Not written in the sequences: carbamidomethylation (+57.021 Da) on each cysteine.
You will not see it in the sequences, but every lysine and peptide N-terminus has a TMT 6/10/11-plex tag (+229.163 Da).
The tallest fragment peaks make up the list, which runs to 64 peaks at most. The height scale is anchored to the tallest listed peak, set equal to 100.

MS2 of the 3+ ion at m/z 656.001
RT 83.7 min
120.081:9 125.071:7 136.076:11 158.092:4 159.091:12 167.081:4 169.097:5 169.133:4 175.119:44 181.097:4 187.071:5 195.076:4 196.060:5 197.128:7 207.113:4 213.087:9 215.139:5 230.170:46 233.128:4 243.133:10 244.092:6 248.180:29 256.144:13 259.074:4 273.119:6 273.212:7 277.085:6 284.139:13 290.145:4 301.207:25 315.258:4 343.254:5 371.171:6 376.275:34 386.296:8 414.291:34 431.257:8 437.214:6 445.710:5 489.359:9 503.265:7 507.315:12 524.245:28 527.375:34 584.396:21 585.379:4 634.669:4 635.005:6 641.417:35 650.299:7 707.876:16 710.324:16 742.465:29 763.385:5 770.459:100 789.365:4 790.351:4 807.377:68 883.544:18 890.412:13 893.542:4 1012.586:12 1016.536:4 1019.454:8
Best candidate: AILGGELEM(ox)PWSFDR
Confidence: high
PTMs: oxidation on M9
Elemental formula: C86[13C]4H137N20[15N]O26S
Monoisotopic mass: 1964.9869 Da
From protein: Hemocyanin type 1 (A0A7R6RYX0)
Order not fixed by the main ion series: none
Fragment assignments: {"imm(F)": 120.081, "y1-NH3": 158.092, "imm(W)": 159.091, "y1": 175.119, "int GE": 187.071, "int EL-CO": 215.139, "tag ion": 230.170, "int EL": 243.133, "int GGE": 244.092, "int PW-CO": 256.144, "int EM(ox)-H2O": 259.074, "y2-NH3": 273.119, "a1": 273.212, "int EM(ox)": 277.085, "int PW": 284.139, "y2": 290.145, "b1": 301.207, "int PWS": 371.171, "a2": 386.296, "b2": 414.291, "y3": 437.214, "y4": 524.245, "b3": 527.375, "b4": 584.396, "parent-CH4SO+++": 634.669, "parent-CH4SO+++ M+1": 635.005, "b5": 641.417, "y5": 710.324, "a6": 742.465, "b6": 770.459, "y6-H2O": 789.365, "y6-NH3": 790.351, "y6": 807.377, "b7": 883.544, "y7-CH4SO": 890.412, "b8": 1012.586, "y8-CH4SO": 1019.454}

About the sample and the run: The sample under study is from Haliotis discus hannai. Protein digestion was performed with trypsin. The instrument in this experiment was LTQ FT; ions were fragmented by HCD.